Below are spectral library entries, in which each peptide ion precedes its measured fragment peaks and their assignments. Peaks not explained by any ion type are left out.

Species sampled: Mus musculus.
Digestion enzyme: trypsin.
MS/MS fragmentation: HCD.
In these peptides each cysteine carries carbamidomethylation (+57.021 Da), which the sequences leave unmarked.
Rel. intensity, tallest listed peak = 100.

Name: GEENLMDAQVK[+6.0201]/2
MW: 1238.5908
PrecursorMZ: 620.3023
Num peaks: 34
101.072 19 imm. Q
102.055 48 imm. E
135.122 24 y1-H2O
136.106 30 y1-NH3
153.133 44 y1
159.077 97 a2
187.071 100 b2
200.103 21 AQ internal
200.139 13 NL-CO internal
216.098 9 EN-CO internal
226.082 25 EN-H2O internal
228.134 16 NL internal
241.082 13 EE-H2O internal
244.093 24 EN internal
247.075 17 MD internal
252.201 35 y2
259.092 6 EE internal
298.103 5 b3-H2O
315.130 32 DAQ internal
316.113 9 b3
318.112 17 MDA internal
360.159 9 LMD internal
362.249 13 y3-H2O
363.234 20 y3-NH3
380.260 12 y3
413.130 13 b4-NH3
414.197 11 DAQV internal
446.170 28 MDAQ internal
451.297 51 y4
566.324 62 y5
697.363 91 y6
810.447 29 y7
924.489 14 y8
1053.530 8 y9
Estimated confidence: 99%

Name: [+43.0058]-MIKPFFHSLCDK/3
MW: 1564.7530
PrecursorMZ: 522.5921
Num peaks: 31
104.053 28 imm. M
110.072 60 imm. H
120.081 56 imm. F
129.102 100 y1-H2O
130.087 17 y1-NH3
133.043 8 imm. C(cam)
147.059 12 a1
147.113 17 y1
173.129 2 SL-CO internal
175.054 22 b1
201.124 5 SL internal
217.136 28 PF-CO internal
242.186 4 IK internal
245.129 15 PF internal
262.140 11 y2
276.065 7 CD internal
285.134 8 FH internal
380.177 6 y6 2+
392.196 4 PFF internal
422.169 13 y3
520.292 5 KPFF internal
535.255 7 y4
575.771 10 y9 2+
622.286 19 y5
639.820 3 y10 2+
741.334 4 y6-H2O
759.347 9 y6
888.408 2 y7-H2O
906.411 6 y7
1053.480 4 y8
1150.535 2 y9
Estimated confidence: 90%